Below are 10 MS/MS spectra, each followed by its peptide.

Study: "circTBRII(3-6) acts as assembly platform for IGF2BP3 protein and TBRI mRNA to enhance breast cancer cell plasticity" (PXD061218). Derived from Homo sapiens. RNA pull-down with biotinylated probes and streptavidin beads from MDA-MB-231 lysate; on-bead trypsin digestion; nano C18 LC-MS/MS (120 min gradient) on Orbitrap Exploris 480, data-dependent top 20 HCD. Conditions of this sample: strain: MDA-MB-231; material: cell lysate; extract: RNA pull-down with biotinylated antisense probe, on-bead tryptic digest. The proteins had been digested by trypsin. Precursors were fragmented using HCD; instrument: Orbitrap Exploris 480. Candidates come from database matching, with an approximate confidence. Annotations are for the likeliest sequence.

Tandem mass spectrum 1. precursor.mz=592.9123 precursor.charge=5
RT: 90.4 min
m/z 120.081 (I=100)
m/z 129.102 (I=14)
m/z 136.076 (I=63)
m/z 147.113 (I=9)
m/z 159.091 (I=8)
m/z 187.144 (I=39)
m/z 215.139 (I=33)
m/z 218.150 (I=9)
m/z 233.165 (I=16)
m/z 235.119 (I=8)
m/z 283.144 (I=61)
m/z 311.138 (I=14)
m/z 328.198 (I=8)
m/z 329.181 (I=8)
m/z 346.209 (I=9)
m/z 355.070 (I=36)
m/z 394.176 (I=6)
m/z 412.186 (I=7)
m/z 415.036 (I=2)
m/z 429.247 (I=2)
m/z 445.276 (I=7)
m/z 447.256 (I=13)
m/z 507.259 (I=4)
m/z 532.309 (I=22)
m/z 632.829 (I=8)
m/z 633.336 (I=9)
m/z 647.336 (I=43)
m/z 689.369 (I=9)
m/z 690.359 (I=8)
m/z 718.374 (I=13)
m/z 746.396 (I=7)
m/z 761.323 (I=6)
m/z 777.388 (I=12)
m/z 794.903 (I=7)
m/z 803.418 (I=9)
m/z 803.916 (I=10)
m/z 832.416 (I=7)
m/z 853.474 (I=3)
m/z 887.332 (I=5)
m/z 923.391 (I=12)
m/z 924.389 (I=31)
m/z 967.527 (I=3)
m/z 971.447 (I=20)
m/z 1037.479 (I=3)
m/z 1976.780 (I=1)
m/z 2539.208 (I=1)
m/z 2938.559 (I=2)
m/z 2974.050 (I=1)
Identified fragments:
- immonium F, 120.08
- immonium Y, 136.08
- a2, 283.14
- y6, 647.34
- internal TL-CO, 187.14
- internal TL, 215.14
- y5, 532.31
- y1-H2O, 129.10
- b2, 311.14
- y7, 718.37
- y3, 346.21
- y1, 147.11
- y2, 218.15
- internal PH, 235.12
- y3-NH3, 329.18
- y3-H2O, 328.20
- y4, 445.28
- y8, 832.42
- b3, 412.19
- b3-H2O, 394.18
- b4-H2O, 507.26
Sequence: FYTLIPHDFGM[+15.9949]KKPPLLNNADSVQAK
Confidence in the match: 90%
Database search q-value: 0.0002

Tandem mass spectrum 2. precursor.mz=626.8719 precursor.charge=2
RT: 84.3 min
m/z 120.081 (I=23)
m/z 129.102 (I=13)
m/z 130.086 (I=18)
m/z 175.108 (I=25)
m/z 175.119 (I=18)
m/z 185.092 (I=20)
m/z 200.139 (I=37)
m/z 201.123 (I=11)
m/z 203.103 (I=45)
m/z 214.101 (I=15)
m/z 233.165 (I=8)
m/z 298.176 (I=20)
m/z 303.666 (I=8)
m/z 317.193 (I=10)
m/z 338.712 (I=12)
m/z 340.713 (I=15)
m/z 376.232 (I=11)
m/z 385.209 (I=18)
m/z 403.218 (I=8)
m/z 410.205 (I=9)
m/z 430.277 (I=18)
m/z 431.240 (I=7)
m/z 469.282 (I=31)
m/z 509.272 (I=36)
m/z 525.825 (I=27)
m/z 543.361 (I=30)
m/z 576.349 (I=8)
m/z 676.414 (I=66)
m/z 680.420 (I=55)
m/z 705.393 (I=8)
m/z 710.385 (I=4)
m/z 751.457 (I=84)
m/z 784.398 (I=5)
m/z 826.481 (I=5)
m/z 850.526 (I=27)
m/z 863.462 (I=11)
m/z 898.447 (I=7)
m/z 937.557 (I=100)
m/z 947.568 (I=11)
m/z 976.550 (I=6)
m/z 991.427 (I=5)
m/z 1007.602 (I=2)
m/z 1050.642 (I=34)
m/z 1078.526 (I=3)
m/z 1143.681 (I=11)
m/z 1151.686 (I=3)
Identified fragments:
- y9, 937.56
- y7, 751.46
- y6, 680.42
- b2, 203.10
- y10, 1050.64
- y9 2+, 469.28
- y5, 543.36
- y10 2+, 525.83
- y8, 850.53
- a2, 175.11
- b2-H2O, 185.09
- b3-H2O, 298.18
- y1, 175.12
- y4, 430.28
- b4-H2O, 385.21
- y6 2+, 340.71
- internal IS, 201.12
- y7 2+, 376.23
- y3, 317.19
- b4, 403.22
- y11 2+, 576.35
- b7, 710.39
- y11, 1151.69
Sequence: TTISVAHLLAAR
Confidence in the match: 99%
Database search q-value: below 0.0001

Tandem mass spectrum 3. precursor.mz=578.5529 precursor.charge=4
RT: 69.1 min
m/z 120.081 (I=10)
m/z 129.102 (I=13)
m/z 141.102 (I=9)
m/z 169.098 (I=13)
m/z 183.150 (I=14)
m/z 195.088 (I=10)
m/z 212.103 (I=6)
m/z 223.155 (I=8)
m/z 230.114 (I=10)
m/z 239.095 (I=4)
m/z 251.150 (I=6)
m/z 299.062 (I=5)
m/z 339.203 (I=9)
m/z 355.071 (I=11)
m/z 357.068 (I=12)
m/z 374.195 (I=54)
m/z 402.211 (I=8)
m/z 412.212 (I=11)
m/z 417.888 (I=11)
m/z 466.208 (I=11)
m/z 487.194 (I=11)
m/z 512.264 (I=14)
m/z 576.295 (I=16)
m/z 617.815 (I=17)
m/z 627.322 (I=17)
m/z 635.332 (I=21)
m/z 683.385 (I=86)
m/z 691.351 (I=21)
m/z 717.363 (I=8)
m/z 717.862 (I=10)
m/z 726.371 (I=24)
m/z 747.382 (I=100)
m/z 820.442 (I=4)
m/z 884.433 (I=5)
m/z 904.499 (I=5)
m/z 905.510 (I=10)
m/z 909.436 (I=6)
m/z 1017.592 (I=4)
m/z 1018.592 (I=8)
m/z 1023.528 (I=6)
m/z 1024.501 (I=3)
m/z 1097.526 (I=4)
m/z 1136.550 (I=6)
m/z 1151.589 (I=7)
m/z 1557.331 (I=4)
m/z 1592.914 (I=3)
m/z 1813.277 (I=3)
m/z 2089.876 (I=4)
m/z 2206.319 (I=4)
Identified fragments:
- y7, 747.38
- y7-CH4SO, 683.39
- y7 2+, 374.20
- b13 2+, 726.37
- b11-H2O 2+, 617.82
- b10 2+, 576.30
- b9 2+, 512.26
- internal PA, 169.10
- b4, 487.19
- y4, 466.21
- b13-NH3 2+, 717.86
- b2, 195.09
- internal QT, 230.11
- internal PIQ, 339.20
- internal PA-CO, 141.10
- b13-H2O 2+, 717.36
- y4-CH4SO, 402.21
- b10, 1151.59
- b9, 1023.53
- internal QT-H2O, 212.10
- y17-NH3 2+, 904.50
Sequence: HGYEKPTPIQTQAIPAIM[+15.9949]SGR
Confidence in the match: 90%
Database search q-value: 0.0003

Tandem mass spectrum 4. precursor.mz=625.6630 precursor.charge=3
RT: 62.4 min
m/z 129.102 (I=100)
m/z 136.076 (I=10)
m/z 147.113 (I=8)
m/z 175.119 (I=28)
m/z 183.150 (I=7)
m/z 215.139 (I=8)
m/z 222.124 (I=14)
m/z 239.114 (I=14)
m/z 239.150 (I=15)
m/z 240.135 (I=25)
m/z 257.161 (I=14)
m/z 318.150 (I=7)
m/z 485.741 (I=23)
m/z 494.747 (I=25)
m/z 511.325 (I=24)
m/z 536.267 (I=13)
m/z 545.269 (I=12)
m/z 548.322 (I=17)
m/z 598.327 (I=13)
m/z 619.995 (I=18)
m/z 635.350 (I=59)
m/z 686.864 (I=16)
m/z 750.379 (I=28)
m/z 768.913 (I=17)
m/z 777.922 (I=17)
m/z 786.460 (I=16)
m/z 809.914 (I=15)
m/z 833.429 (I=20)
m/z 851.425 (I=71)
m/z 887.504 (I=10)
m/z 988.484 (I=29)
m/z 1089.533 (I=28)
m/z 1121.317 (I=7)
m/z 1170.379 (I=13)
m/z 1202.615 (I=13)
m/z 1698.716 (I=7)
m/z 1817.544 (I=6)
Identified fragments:
- y7, 851.43
- y5, 635.35
- y8, 988.48
- y1, 175.12
- y6, 750.38
- y9, 1089.53
- b2-NH3, 240.14
- y8 2+, 494.75
- y8-H2O 2+, 485.74
- parent-NH3 3+, 620.00
- y4, 548.32
- y14-CH4SO 2+, 777.92
- y12 2+, 686.86
- b7, 786.46
- y14 2+, 809.91
- b2-H2O, 239.15
- b2, 257.16
- internal TH, 239.11
- y10, 1202.62
- y9-H2O 2+, 536.27
- y9 2+, 545.27
- immonium Y, 136.08
- b8, 887.50
- internal IT, 215.14
- internal M[+15.9949]GL, 318.15
Sequence: KQVM[+15.9949]GLITHTDSPYIR
Confidence in the match: 99%
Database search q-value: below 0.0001

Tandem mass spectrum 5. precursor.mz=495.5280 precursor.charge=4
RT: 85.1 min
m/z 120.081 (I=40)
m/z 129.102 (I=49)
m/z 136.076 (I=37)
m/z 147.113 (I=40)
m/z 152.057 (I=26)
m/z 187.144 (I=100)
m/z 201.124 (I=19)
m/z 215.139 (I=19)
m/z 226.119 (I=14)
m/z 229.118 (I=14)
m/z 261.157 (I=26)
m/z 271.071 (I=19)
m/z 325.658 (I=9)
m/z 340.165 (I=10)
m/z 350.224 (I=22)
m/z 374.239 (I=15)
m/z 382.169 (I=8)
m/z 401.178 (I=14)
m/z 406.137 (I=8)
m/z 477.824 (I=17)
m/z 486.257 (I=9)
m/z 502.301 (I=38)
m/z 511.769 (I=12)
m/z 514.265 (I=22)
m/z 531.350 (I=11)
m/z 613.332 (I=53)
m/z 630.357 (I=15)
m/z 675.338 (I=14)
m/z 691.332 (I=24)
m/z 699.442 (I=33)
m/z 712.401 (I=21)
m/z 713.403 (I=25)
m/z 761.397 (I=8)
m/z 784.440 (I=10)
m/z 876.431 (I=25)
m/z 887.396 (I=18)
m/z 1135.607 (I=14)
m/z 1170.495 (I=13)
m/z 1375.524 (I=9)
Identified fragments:
- a2, 187.14
- y7-NH3, 613.33
- y1-H2O, 129.10
- y1, 147.11
- y5, 502.30
- y2, 261.16
- y8-H2O, 713.40
- internal VE-CO, 201.12
- b2, 215.14
- y3, 374.24
- y7, 630.36
- internal VE, 229.12
- b10, 1135.61
- b9 2+, 511.77
Sequence: TIQVENSHLILTGAGALNK
Confidence in the match: 90%
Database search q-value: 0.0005

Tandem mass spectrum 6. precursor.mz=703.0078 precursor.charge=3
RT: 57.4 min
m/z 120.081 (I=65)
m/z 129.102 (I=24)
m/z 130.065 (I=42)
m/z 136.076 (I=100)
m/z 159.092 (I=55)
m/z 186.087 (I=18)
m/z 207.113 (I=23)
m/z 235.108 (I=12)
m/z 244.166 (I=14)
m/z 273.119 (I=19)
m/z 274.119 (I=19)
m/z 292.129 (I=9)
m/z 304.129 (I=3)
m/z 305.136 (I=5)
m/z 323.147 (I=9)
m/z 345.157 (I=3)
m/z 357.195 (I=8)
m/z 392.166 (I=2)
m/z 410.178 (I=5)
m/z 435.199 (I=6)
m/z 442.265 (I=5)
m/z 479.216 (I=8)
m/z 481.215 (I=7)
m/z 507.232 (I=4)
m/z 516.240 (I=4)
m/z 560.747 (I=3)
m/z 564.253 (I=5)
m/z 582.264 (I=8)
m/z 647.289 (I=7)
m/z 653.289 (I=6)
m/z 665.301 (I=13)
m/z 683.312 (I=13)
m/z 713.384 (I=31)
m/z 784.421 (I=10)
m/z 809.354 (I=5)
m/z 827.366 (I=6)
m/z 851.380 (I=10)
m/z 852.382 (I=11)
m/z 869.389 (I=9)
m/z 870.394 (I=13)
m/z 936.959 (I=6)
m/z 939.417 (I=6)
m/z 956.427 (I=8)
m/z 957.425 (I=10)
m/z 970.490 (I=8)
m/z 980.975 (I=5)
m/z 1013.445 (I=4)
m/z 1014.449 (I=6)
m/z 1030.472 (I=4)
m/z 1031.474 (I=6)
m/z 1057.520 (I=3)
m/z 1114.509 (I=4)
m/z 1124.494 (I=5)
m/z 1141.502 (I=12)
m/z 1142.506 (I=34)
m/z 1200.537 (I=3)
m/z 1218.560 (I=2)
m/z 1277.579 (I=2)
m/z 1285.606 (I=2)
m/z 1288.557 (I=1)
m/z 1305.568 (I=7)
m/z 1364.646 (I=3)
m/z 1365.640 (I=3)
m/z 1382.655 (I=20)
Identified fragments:
- immonium F, 120.08
- y7, 713.38
- y1-H2O, 129.10
- a2, 207.11
- y14, 1382.66
- b3-H2O, 274.12
- y2, 244.17
- y14-NH3 2+, 683.31
- b2, 235.11
- y8, 784.42
- b3, 292.13
- y7 2+, 357.20
- y10, 970.49
- y19 2+, 936.96
- y4, 442.27
- y11, 1057.52
- y14-NH3, 1365.64
- y14-H2O, 1364.65
- y13, 1285.61
Sequence: FSGFSAKPNNSGEAPSSPTPK
Confidence in the match: 99%
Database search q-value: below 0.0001

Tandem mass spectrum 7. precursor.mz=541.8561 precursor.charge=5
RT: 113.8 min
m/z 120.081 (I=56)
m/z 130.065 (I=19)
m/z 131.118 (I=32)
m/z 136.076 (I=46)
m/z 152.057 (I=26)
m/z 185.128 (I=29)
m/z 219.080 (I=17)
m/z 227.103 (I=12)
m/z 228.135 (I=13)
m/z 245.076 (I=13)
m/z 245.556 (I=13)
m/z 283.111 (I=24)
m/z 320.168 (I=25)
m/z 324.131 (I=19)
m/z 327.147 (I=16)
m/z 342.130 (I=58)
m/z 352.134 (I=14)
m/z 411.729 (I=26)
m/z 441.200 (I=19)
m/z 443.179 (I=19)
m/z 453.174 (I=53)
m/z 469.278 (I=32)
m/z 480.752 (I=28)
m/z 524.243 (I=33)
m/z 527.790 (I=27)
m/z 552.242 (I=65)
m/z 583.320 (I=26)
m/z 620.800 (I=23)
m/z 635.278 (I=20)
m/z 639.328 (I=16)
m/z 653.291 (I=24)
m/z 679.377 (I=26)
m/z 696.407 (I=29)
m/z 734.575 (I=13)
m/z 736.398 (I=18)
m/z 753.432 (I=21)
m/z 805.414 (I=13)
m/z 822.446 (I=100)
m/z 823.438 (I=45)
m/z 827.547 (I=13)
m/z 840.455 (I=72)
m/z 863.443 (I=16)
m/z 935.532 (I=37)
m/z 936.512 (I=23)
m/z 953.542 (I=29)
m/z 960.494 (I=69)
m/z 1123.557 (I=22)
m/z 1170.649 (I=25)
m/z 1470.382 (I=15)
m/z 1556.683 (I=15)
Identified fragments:
- y8, 960.49
- b5, 552.24
- internal PED, 342.13
- immonium F, 120.08
- b4, 453.17
- immonium Y, 136.08
- y8 2+, 480.75
- b6, 653.29
- y9, 1123.56
- b6-H2O, 635.28
- internal TPED, 443.18
- b3, 324.13
- internal PEDV, 441.20
- b6 2+, 327.15
- y7, 863.44
Sequence: HGEEVTPEDVLSAAM[+15.9949]YPDVFAHFK
Confidence in the match: 90%
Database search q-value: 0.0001

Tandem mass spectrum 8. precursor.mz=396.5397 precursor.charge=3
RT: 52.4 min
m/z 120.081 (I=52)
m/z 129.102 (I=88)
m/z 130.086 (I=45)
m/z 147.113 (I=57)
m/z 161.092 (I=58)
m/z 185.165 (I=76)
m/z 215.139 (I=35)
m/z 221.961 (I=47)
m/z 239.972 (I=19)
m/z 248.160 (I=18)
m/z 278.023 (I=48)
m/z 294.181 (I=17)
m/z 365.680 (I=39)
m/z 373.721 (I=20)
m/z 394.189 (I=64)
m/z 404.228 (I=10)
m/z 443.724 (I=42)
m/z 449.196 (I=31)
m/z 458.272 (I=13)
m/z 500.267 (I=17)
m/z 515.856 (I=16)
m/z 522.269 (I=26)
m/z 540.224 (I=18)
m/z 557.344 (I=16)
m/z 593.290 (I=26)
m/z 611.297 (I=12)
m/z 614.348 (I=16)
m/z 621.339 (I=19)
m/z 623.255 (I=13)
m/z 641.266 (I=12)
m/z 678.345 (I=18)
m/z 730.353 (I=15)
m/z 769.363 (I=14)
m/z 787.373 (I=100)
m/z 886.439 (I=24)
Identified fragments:
- y1-H2O, 129.10
- y1, 147.11
- y1-NH3, 130.09
- y7 2+, 443.72
- y6 2+, 365.68
- y5, 593.29
- y7, 886.44
- y6, 730.35
Sequence: [+42.0106]-MKRHEM[+15.9949]VAK
Confidence in the match: 90%
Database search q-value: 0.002

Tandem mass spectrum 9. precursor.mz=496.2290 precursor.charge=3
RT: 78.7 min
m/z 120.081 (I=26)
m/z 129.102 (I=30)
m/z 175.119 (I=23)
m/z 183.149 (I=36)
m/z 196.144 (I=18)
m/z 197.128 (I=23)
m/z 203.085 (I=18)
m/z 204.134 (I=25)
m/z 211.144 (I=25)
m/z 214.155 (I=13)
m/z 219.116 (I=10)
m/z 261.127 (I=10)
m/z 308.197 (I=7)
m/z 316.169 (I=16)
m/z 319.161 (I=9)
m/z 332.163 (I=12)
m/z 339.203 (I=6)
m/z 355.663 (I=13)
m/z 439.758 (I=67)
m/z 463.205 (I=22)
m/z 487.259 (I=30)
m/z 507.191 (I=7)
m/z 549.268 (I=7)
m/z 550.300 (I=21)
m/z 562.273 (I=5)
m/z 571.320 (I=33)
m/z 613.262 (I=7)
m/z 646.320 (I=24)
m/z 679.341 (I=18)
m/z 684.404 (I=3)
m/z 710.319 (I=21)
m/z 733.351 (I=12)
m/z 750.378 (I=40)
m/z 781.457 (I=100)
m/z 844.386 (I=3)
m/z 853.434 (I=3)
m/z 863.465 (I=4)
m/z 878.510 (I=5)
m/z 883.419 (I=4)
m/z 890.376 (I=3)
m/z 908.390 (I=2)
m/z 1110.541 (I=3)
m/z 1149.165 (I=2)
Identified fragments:
- y1-H2O, 129.10
- immonium F, 120.08
- y2, 204.13
- y6-CH4SO, 646.32
- b4, 463.21
- y6, 710.32
- b2, 203.09
- b3, 316.17
- y6 2+, 355.66
- y7-CH4SO, 733.35
- internal AIM[+15.9949], 332.16
- y3, 319.16
- y5-CH4SO, 549.27
- y5, 613.26
- internal PM[+15.9949]FD, 507.19
- b5, 562.27
- y8-NH3, 908.39
Sequence: MAIM[+15.9949]VQSPM[+15.9949]FDGK
Confidence in the match: 98%
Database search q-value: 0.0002

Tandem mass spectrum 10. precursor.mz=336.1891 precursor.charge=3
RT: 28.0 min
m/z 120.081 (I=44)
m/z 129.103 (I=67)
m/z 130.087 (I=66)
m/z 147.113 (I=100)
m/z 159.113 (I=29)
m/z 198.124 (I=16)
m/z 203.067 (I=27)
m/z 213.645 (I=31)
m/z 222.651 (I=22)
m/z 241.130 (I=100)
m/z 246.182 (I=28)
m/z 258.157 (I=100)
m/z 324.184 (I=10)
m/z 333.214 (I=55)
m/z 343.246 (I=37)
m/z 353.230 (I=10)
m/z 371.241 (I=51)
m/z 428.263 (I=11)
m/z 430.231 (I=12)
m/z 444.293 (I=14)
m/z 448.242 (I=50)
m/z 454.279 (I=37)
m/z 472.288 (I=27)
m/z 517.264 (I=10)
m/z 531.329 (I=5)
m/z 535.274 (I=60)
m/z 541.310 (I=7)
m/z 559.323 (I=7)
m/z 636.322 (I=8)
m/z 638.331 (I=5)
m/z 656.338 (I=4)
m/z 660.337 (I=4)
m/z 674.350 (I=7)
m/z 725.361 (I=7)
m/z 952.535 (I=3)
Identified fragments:
- y1, 147.11
- b2, 258.16
- b2-NH3, 241.13
- y1-H2O, 129.10
- y1-NH3, 130.09
- y5, 535.27
- y3, 333.21
- b3, 371.24
- y4, 448.24
- a3, 343.25
- b4-H2O, 454.28
- y2, 246.18
- internal SD, 203.07
- b4, 472.29
- a4, 444.29
- y4-H2O, 430.23
- y5-H2O, 517.26
- b3-H2O, 353.23
- y6, 636.32
- b5-H2O, 541.31
- b5, 559.32
- b6, 674.35
- a5, 531.33
- b6-H2O, 656.34
Sequence: TRLTSDSVK
Confidence in the match: 99%
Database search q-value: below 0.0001